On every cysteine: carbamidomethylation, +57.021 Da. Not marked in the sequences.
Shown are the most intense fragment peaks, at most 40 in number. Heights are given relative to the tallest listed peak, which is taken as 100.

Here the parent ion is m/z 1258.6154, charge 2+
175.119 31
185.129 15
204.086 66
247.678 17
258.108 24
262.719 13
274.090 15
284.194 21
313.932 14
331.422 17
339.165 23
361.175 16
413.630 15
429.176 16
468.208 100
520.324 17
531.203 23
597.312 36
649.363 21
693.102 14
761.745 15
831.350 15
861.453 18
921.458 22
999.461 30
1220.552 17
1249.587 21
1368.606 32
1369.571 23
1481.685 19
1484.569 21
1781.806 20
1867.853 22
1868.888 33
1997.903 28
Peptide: LAVVHESEGLLGYIYCDFFQR
Match probability: 90%
Modifications: only the fixed ones | Calculated mass: 2515.2206 Da | Precursor mass error: -1.7 ppm | Intensity explained: 25% | Cleavages seen: 8 of 20 | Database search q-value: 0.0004 | Organism: Homo sapiens | Neutral mass: 2515.216 Da | Stretches of unproven order: L1-A2, V4-H5, S7-L10, G12-D17, F18-Q20
Identified fragments:
175.119  y1
597.312  y4
1368.606  y10
1481.685  y11
1867.853  y15
185.129  b2
284.194  b3
520.324  b5
649.363  b6

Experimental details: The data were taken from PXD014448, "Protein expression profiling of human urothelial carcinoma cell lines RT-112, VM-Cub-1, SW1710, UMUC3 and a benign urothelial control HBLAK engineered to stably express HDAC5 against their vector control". Species of origin: Homo sapiens. Sample details: strain: HBLAK; material: cultured cells; genotype: empty vector control; health: benign urothelial; medium: CnT-Prime epithelial culture medium. Digestion of the proteins employed trypsin. MS/MS on Q Exactive, fragmentation by HCD.